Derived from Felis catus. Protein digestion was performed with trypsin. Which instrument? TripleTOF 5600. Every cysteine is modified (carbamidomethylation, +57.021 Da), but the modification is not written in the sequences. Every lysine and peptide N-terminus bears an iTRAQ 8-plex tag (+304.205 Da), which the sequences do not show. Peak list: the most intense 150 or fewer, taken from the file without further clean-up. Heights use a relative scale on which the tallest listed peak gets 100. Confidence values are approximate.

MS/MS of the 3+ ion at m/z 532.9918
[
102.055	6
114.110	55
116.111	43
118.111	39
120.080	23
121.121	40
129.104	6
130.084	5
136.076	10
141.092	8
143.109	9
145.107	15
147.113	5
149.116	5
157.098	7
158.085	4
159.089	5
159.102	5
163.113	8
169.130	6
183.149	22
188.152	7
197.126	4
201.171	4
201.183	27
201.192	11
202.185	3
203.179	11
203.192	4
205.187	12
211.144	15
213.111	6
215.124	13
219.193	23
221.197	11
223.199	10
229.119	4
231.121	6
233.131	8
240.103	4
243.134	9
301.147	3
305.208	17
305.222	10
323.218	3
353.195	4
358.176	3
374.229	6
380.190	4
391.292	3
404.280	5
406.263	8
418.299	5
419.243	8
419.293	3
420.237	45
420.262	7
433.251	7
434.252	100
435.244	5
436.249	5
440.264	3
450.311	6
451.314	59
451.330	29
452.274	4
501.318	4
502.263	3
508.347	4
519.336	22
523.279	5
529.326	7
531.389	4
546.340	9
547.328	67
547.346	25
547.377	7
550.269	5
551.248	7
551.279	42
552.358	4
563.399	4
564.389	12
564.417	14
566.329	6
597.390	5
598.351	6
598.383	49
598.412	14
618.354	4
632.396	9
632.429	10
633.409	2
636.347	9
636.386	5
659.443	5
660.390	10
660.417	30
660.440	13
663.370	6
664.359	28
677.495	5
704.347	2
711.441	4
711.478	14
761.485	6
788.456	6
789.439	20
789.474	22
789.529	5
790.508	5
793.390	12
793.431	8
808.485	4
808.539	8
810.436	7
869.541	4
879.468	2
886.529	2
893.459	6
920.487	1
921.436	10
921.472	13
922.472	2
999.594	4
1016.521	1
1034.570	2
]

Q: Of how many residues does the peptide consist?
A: 8 residues in total.

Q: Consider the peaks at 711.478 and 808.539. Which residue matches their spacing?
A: The gap comes to 97.061. The residue that fits is proline (P), residue mass 97.053.

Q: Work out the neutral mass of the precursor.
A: Multiplying (m/z − 1.00728) by 3 gives a neutral mass of 1595.954 Da.

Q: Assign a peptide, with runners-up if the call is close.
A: ELLEPLFK
Est. probability: 0.99

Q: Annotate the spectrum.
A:
ion	m/z
imm. E	102.055
reporter	114.110
reporter	116.111
reporter	118.111
reporter	121.121
a1	406.263
b1	434.252
y1	451.314
a2	519.336
b2-H2O	529.326
b2	547.346
y2	598.383
a3	632.429
b3	660.417
y3	711.478
b4	789.474
y4	808.539
b5	886.529
b6	999.594

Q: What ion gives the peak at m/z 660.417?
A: That's b3 at m/z 660.417, in other words the first 3 residues (ELL), charge 1+.

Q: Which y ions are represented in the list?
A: y1, y2, y3 and y4.